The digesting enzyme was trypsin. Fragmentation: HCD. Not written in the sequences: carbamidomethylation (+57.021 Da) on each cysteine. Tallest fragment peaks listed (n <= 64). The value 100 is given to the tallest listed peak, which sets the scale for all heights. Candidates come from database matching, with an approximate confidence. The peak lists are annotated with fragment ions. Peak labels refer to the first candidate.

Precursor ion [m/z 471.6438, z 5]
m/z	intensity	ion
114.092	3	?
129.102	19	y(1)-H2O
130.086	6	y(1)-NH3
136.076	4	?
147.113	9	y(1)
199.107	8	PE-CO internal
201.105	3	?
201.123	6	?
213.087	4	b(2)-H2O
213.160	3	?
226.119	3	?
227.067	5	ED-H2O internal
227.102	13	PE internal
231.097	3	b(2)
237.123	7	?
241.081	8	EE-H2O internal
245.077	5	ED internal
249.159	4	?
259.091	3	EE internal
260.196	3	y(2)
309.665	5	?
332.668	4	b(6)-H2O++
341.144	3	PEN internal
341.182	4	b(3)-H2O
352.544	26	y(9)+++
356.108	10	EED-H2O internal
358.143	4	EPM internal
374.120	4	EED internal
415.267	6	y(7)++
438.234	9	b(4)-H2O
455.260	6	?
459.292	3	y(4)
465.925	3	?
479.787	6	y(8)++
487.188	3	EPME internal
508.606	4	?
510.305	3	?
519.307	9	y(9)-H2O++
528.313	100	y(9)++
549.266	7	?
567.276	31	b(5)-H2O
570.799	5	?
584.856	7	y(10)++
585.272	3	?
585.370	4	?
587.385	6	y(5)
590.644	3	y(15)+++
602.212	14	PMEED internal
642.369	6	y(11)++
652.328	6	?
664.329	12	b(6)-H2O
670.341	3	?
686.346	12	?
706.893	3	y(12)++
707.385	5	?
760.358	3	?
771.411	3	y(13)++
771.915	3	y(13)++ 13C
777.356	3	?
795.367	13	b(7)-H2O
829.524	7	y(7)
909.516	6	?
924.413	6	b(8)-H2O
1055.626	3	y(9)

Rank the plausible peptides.
ETKPEPMEEDLPENKKQALK, high, 99%